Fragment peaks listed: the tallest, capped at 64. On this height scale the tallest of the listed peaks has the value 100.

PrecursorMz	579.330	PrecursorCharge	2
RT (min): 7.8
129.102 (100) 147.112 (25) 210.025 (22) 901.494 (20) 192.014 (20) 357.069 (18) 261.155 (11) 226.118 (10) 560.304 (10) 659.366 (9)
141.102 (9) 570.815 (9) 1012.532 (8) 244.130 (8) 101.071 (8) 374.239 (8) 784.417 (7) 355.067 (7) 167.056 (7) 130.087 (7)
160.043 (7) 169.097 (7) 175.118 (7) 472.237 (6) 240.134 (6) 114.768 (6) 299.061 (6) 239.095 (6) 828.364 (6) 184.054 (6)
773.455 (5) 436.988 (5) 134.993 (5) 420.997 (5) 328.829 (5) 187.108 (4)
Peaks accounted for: 101.071 imm Q; 129.102 y1-H2O+; 130.087 y1-NH3+; 147.112 y1+; 240.134 b2-NH3+; 244.130 y2-NH3+; 261.155 y2+; 374.239 y3+; 560.304 y5+; 570.815 precursor-NH3++; 659.366 y6+; 784.417 b7+; 901.494 y8+; 1012.532 y9-NH3+
Match: KQELVGELNK (prob. 99%)
Explained intensity: 57%; Order taken from the database: K1-Q2, E3-L4, G6-E7

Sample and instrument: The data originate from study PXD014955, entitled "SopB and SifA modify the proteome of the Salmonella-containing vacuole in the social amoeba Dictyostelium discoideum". The study's record names Dictyostelium discoideum and Salmonella enterica subsp. enterica serovar Typhimurium str. 14028S. Conditions of this sample: fraction: gel slice 5. The digesting enzyme was trypsin. Setup: Q Exactive, HCD.